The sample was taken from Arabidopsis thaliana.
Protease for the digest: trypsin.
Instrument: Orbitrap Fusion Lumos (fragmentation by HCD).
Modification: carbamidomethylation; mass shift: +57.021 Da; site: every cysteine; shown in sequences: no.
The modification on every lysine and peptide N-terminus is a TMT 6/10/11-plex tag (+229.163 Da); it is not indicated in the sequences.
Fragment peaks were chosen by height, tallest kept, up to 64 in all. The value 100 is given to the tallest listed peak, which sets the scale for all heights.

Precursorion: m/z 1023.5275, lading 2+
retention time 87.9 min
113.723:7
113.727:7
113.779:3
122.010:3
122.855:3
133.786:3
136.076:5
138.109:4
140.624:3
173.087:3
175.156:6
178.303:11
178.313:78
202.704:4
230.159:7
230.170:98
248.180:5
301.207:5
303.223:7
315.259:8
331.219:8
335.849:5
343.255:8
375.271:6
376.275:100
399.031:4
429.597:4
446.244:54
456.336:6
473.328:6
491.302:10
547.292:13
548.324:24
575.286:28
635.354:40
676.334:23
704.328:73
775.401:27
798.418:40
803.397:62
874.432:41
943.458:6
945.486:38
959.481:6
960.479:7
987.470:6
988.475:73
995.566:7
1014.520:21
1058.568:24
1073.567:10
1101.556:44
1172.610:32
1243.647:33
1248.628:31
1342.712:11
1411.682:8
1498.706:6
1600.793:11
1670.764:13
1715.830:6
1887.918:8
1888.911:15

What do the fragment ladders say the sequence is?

The precursor sits at m/z 1023.5275 with charge 2+, so the neutral mass is 2045.040 Da.

y series, reading in from the C-terminus, initial value water plus a proton (19.018):
y1 376.275: +357.257 = K(+229.16)
y2 491.302: +115.027 = D
y3 548.324: +57.022 = G
y4 635.354: +87.030 = S
y5 798.418: +163.064 = Y
y6 945.486: +147.068 = F
y7 1058.568: +113.082 = L/I
y8 1172.610: +114.042 = N
y9 1243.647: +71.037 = A
y10 1342.712: +99.065 = V
y12 1600.793: +258.081 = perhaps E + E
y13 1715.830: +115.037 = D
Difference between MH+ and the last y ion: 330.22 = T with the terminal +229.16

b series, N-terminal residue first, counted from a proton (1.007):
b1 331.219: +330.212 = T with the terminal +229.16
b2 446.244: +115.025 = D
b3 575.286: +129.042 = E
b4 704.328: +129.042 = E
b5 803.397: +99.069 = V
b6 874.432: +71.035 = A
b7 988.475: +114.043 = N
b8 1101.556: +113.081 = L/I
b9 1248.628: +147.072 = F
b10 1411.682: +163.054 = Y
b(n) 1670.764: +259.082 = possibly C(+57.02) + V, or M + Q
Mass difference, last b ion to MH+ minus H2O: 357.27 = K(+229.16)

We match the spectrum to TDEEVANLFYSGDK, calculated mass 2045.036 Da. The masses do not tell L from I, so that choice is not read from the ladders.

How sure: 99%
Matched peaks: 376.275 = y1 +K, 491.302 = y2 +D, 548.324 = y3 +G, 635.354 = y4 +S, 798.418 = y5 +Y, 945.486 = y6 +F, 1058.568 = y7 +L, 1172.610 = y8 +N, 1243.647 = y9 +A, 1342.712 = y10 +V, 1600.793 = y12 +EE, 1715.830 = y13 +D, 331.219 = b1 +T, 446.244 = b2 +D, 575.286 = b3 +E, 704.328 = b4 +E, 803.397 = b5 +V, 874.432 = b6 +A, 988.475 = b7 +N, 1101.556 = b8 +L, 1248.628 = b9 +F, 1411.682 = b10 +Y, 1670.764 = b13 +SGD, 303.223 = a1, 547.292 = a3, 676.334 = a4, 775.401 = a5, 960.479 = a7, 1073.567 = a8, 1014.520 = prec-H2O(2+), 136.076 = immonium Y, 230.170 = whole tag